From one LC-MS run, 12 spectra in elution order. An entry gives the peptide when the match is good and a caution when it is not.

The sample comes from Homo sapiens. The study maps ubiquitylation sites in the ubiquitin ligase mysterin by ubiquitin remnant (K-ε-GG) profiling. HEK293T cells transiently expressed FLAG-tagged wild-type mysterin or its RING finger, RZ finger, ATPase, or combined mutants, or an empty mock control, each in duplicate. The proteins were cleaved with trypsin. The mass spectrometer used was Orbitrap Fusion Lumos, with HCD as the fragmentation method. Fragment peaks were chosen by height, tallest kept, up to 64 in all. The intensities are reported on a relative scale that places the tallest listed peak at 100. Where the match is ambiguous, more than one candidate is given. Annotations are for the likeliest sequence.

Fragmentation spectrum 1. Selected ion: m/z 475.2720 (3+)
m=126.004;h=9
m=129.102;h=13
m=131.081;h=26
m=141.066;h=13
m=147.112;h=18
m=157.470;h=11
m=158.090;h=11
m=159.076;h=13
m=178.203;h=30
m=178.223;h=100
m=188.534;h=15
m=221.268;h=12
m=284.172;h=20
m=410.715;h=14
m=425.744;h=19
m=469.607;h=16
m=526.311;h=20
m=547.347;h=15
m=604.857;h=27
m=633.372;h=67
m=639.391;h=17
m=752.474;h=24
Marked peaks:
147.112 y1
284.172 y2
526.311 y3
639.391 y4
752.474 y5
547.347 y7++
604.857 y8++
633.372 y9++
159.076 b2
129.102 y1-H2O
141.066 b2-H2O
131.081 a2
Interpretation: GTGDVK[+114.0429]LLK[+114.0429]HK (0.90)
Source protein: Ran-specific GTPase-activating protein (RANBP1, P43487) | Species: Homo sapiens | Stretches of unproven order: G1-T2, V5-K6

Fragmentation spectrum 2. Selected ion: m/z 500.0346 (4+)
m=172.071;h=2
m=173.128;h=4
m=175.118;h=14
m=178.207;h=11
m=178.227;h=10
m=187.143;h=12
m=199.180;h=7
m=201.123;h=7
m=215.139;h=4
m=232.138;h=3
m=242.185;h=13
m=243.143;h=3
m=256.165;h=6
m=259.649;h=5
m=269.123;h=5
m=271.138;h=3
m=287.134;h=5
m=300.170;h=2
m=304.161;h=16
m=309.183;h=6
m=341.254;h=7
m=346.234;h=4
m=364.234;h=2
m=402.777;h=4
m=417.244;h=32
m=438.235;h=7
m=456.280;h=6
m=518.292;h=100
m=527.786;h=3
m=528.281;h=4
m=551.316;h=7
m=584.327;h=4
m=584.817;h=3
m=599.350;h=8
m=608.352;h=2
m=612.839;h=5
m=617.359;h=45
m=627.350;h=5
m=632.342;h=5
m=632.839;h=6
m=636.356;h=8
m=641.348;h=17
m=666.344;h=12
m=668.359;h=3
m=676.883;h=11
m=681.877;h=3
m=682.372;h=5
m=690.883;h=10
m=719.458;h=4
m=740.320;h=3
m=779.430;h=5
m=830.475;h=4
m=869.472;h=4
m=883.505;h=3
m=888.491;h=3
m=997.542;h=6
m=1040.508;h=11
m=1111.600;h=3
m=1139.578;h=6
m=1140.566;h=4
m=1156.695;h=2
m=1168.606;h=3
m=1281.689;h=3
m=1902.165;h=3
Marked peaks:
175.118 y1
304.161 y2
417.244 y3
518.292 y4
259.649 y4++
617.359 y5
309.183 y5++
830.475 y8
242.185 b2
341.254 b3
456.280 b4
883.505 b8
997.542 b9
584.327 b11++
612.839 b12++
1281.689 b13
641.348 b13++
690.883 b14++
287.134 y2-NH3
599.350 y5-H2O
632.342 b13-H2O++
632.839 b13-NH3++
681.877 b14-H2O++
682.372 b14-NH3++
172.071 internal GN
173.128 internal VT-CO
187.143 internal TI-CO
201.123 internal VT
215.139 internal TI
256.165 internal GVV
271.138 internal GGGV
Interpretation: IKVN[+0.9840]GK[+114.0429]AGNLGGGVVTIER (0.90)
Source protein: Large ribosomal subunit protein eL22 (RPL22, P35268) | Species: Homo sapiens | Stretches of unproven order: I1-K2, G5-G8, L10-G11

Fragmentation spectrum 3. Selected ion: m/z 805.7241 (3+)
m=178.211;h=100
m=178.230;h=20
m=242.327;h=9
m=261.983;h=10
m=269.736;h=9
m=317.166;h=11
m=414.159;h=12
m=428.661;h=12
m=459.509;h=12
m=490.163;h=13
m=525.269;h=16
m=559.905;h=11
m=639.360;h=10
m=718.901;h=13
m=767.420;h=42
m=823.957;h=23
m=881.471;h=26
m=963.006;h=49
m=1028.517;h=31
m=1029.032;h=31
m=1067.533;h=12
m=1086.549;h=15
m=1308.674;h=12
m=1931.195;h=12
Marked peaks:
525.269 y4
1308.674 y10
718.901 y11++
767.420 y12++
823.957 y13++
881.471 y14++
963.006 y15++
1028.517 y16++
490.163 b5
Interpretation: GDADMYDLPKK[+114.0429]EDALLYQSK at M+1 (0.75); GDADMYDLPK[+114.0429]KEDALLYQSK at M+1 (0.10); none of these (0.15)
Same sequence; the site is what is uncertain.
Source protein: Emerin (EMD, P50402) | Species: Homo sapiens

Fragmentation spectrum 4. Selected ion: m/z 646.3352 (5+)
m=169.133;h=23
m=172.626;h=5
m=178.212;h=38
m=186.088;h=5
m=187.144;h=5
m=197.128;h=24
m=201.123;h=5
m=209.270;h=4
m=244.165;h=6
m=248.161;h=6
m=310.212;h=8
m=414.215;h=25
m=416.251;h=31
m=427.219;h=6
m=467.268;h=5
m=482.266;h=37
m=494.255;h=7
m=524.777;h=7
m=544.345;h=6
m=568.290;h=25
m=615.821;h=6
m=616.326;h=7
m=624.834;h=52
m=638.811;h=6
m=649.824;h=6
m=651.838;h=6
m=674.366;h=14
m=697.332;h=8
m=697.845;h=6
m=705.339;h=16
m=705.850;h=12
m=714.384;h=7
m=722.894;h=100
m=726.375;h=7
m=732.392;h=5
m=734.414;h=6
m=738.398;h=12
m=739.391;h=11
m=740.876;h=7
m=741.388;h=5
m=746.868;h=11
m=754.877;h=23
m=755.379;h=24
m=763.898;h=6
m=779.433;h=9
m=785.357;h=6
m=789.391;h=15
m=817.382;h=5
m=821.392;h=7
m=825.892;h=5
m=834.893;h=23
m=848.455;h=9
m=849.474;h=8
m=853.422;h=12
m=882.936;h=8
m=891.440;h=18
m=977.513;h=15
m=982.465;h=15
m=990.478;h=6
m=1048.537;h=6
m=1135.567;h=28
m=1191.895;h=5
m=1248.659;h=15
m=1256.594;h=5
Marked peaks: nothing assigned
Interpretation: no peptide assigned

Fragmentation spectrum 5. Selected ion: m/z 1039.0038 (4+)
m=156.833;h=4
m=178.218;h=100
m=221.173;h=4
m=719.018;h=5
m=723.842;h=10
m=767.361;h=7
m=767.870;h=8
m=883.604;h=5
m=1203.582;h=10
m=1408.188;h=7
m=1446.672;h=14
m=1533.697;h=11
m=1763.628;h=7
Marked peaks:
1446.672 y13
723.842 y13++
1533.697 y14
767.361 y14++
1203.582 b22++
Interpretation: VHSSYFEGK[+114.0429]QVSVTNDGSQLGALVSPEC[+57.0215]GDLSEPTTLK at M+2 (0.60); none of these (0.40)

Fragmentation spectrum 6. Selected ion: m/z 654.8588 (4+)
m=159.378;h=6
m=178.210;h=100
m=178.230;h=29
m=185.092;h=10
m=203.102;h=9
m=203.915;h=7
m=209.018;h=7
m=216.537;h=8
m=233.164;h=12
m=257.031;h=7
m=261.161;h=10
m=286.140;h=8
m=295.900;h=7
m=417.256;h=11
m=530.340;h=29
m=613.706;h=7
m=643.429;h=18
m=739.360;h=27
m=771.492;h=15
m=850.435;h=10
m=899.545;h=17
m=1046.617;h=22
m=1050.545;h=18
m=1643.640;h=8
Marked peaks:
417.256 y2
530.340 y3
643.429 y4
771.492 y5
899.545 y6
1046.617 y7
203.102 b2
185.092 b2-H2O
286.140 b3-H2O
850.435 b14-H2O++
Interpretation: TTTPQQTK[+114.0429]ITQDIFQQLLK[+114.0429]R (0.35); none of these (0.65)

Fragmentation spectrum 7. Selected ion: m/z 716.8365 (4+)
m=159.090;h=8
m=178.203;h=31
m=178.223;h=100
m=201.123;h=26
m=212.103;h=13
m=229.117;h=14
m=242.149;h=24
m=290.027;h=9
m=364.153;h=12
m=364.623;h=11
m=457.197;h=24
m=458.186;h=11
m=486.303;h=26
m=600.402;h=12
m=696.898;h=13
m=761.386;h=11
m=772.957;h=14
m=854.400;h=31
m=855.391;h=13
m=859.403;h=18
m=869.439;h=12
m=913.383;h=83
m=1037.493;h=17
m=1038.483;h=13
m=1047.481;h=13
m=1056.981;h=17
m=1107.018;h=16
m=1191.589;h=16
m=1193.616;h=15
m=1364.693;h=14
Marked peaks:
913.383 y8
457.197 y8++
859.403 y15++
1047.481 b8
364.153 internal SEF
159.090 imm(W)
Interpretation: VSK[+114.0429]WSTDEVSEFIQSLPGC[+57.0215]EEHGK at M+1 (0.60); none of these (0.40)

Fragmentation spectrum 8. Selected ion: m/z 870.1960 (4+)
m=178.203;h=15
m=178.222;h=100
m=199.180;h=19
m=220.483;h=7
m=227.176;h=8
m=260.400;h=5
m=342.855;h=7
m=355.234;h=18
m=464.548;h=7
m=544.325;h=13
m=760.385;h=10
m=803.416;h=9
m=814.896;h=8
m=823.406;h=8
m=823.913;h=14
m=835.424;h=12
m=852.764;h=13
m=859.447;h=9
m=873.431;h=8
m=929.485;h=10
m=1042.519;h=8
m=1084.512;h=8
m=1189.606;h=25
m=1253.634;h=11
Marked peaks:
544.325 y4
803.416 y6
1189.606 y9
823.406 y14++
929.485 y16++
835.424 y20+++
227.176 b2
355.234 b3
814.896 y14-NH3++
199.180 a2
760.385 internal PK[+114.0429]C[+57.0215]FI
859.447 internal PK[+114.0429]C[+57.0215]FIV
823.913 y14++ isotope
Interpretation: IIQLLDDYPK[+114.0429]C[+57.0215]FIVGADNVGSK[+114.0429]QMQQIR (0.35); none of these (0.65)

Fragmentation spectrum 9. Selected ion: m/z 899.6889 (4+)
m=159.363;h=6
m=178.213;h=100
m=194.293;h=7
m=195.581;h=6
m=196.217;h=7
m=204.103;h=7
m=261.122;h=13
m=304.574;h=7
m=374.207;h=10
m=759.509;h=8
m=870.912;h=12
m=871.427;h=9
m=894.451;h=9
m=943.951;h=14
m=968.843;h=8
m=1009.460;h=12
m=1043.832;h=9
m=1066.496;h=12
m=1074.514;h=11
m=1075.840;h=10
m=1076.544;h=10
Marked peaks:
943.951 y17++
1009.460 y18++
1074.514 y28+++
261.122 b2
374.207 b3
1076.544 b9-NH3
Interpretation: YPIPPPDAK[+114.0429]ELELMFGC[+57.0215]QVEGDAAETPPRPR at M+1 (0.60); none of these (0.40)

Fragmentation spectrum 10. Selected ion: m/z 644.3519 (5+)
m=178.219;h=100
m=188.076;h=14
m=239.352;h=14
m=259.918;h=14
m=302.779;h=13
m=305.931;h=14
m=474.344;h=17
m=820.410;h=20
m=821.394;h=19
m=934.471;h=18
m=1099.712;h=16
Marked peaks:
821.394 y7
934.471 y8
820.410 y14++
Interpretation: IREPALLSK[+114.0429]QDIVLTTYNILTHDYGTK at M+1 (0.60); none of these (0.40)

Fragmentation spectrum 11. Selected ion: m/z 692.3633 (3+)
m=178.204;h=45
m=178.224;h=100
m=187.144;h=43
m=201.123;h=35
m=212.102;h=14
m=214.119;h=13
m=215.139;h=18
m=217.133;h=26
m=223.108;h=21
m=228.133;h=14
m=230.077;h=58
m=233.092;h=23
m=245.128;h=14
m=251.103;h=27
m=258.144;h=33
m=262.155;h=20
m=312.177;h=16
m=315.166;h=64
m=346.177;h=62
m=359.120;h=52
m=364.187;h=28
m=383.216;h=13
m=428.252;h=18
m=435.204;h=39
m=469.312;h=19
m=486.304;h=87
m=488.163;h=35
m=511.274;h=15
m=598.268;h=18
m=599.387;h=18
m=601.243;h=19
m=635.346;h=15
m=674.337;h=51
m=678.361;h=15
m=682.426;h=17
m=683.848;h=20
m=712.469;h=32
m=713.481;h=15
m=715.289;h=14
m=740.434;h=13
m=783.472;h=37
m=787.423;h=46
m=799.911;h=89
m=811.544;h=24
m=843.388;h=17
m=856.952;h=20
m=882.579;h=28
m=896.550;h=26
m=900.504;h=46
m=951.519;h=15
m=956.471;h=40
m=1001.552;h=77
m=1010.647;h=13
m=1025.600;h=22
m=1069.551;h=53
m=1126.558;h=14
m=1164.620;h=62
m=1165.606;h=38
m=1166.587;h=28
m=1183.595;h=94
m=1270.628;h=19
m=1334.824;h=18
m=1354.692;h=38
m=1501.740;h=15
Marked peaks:
312.177 y2
383.216 y3
511.274 y4
674.337 y5
787.423 y6
900.504 y7
1001.552 y8
1164.620 y9
1354.692 y10
799.911 y12++
251.103 b2
364.187 b3
233.092 b2-H2O
346.177 b3-H2O
223.108 a2
435.204 internal PFW[+3.9949]
598.268 internal PFW[+3.9949]Y
Interpretation: YSLLPFW[+3.9949]YTLLYQAHR (0.90)
Source protein: Neutral alpha-glucosidase AB (GANAB, Q14697) | Species: Homo sapiens | Stretches of unproven order: Y1-S2, P5-F6, H15-R16

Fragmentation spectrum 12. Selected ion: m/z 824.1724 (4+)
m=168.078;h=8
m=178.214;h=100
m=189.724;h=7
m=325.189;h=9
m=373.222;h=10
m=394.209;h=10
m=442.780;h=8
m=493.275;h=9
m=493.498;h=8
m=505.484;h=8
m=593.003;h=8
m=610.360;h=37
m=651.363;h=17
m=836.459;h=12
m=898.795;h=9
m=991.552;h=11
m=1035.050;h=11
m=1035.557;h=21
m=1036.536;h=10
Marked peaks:
651.363 y4
991.552 y16++
1035.050 y17++
325.189 b3
610.360 b6
836.459 b8
394.209 b4-H2O
493.275 b5-H2O
1035.557 y17++ isotope
Interpretation: PVQSVVPEMEESGAQLLLEMLTFNPHK[+114.0429]R (0.60); none of these (0.40)